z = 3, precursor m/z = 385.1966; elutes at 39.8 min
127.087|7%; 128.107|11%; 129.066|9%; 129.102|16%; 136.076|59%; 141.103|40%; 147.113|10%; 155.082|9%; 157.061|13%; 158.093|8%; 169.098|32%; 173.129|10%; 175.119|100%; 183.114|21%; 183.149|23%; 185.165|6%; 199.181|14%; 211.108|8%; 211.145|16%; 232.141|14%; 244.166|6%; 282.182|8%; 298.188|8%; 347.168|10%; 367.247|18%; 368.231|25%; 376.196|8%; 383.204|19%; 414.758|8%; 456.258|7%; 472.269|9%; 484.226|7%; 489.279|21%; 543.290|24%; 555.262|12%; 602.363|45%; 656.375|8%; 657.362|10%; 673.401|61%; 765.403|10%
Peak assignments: 175.119 = y(1), 232.141 = y(2), 347.168 = y(3), 484.226 = y(4), 555.262 = y(5), 765.403 = y(7), 383.204 = y(7)^2+, 158.093 = y(1)-NH3, 282.182 = internal-APL, 136.076 = immonium Y
Sequence: YGPAPLAHDGR
Confidence: confident
Lower-ranked matches: -
PTMs: none | Theoretical neutral mass: 1152.5676 Da | Precursor error: +0.3 ppm | Backbone bonds with an ion: 6 of 10 | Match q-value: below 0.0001 | Protein: Putative cuticle protein (BmorCPH30, C0H6I7)

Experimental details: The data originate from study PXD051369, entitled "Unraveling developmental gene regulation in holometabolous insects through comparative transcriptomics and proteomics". The sample originates from Bombyx mori. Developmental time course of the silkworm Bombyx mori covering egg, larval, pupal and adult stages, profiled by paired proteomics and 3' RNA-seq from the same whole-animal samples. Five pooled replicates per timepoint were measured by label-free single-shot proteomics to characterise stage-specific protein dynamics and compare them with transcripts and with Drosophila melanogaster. The sample: material: whole animal; time: pupa, day 3 post-pupation; stage: pupa. The enzyme used for digestion was trypsin. Run on Orbitrap Exploris 480, fragmented with HCD.